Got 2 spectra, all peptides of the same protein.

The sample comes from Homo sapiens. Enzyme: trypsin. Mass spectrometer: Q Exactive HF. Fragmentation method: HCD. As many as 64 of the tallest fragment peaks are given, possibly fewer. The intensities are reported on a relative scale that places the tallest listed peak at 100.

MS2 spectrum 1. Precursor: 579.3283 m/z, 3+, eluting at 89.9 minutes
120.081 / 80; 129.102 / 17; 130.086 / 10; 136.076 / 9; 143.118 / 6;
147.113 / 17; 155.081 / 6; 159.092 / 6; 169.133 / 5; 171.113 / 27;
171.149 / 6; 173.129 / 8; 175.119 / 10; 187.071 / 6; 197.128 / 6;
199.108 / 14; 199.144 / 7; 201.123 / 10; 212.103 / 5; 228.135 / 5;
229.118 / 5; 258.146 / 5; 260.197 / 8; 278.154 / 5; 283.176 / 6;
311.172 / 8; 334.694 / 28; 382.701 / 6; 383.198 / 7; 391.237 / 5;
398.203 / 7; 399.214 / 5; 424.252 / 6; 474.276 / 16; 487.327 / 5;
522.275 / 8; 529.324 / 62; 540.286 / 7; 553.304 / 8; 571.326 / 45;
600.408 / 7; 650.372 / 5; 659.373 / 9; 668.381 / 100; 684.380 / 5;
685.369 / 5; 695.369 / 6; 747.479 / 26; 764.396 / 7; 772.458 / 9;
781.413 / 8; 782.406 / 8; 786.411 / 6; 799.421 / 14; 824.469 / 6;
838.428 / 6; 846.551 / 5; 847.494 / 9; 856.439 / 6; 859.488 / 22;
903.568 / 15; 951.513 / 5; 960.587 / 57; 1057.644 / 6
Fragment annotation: y6 = 668.381, y5 = 571.326, y6(2+) = 334.694, b2 = 171.113, y1 = 147.113, y1-18 = 129.102, y4 = 474.276, b8 = 799.421, y1-17 = 130.086, b6-18 = 553.304, b8-18 = 781.413, internal PPPVM = 522.275, a2 = 143.118, b5-18 = 424.252, y8 = 824.469, internal VPPP = 391.237, b10-18 = 951.513, b3 = 258.146, y2 = 278.154
Shortlist: {"LGSIAEIDLGVPPPVMK": "near certain"}

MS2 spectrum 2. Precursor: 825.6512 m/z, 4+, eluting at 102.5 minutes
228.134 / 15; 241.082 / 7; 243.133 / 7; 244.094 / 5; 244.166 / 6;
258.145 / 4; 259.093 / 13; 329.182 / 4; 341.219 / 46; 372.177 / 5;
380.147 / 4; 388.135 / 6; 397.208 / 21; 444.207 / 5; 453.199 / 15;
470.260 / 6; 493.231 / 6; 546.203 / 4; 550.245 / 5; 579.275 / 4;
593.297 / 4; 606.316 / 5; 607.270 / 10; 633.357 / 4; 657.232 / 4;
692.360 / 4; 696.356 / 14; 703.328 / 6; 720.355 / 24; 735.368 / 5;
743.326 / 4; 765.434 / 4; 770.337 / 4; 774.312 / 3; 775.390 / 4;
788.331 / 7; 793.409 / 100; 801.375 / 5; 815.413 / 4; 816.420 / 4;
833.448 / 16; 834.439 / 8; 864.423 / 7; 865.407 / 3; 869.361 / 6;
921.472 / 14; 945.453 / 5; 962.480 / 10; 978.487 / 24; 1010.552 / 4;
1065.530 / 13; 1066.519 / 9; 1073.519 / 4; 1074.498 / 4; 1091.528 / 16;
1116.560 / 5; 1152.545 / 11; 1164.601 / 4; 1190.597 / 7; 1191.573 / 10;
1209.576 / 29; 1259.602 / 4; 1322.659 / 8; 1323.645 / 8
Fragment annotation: y7 = 793.409, y3 = 341.219, y13 = 1209.576, y10 = 978.487, b6 = 720.355, y7(2+) = 397.208, b7 = 833.448, b9 = 1091.528, internal PPEE = 453.199, b2 = 228.134, y6 = 696.356, y9 = 921.472, internal EE = 259.093, y11 = 1065.530, y12 = 1152.545, b5 = 607.270, b8 = 962.480, y13-18 = 1191.573, y14 = 1322.659, b10 = 1190.597, internal IE = 243.133, internal EE-18 = 241.082, b6-17 = 703.328, y2 = 244.166, y4 = 470.260, internal EEE = 388.135, internal ITDY = 493.231, b8-17 = 945.453, b4 = 444.207, internal IEE = 372.177, internal VSA = 258.145, b7-17 = 816.420, a6 = 692.360, b11-18 = 1259.602, b9-18 = 1073.519, b9-17 = 1074.498, internal TDY = 380.147, b3 = 329.182, a5 = 579.275, y7-18 = 775.390
Shortlist: {"NITDYLIEEVSAEEEELLGSSGGAPPEEPPK": "near certain"}

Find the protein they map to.
Serrate RNA effector molecule homolog (SRRT, Q9BXP5).

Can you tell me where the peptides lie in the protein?
LGSIAEIDLGVPPPVMK (134-150), NITDYLIEEVSAEEEELLGSSGGAPPEEPPK (560-590).

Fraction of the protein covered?
covered=48; length=876 residues; coverage=5%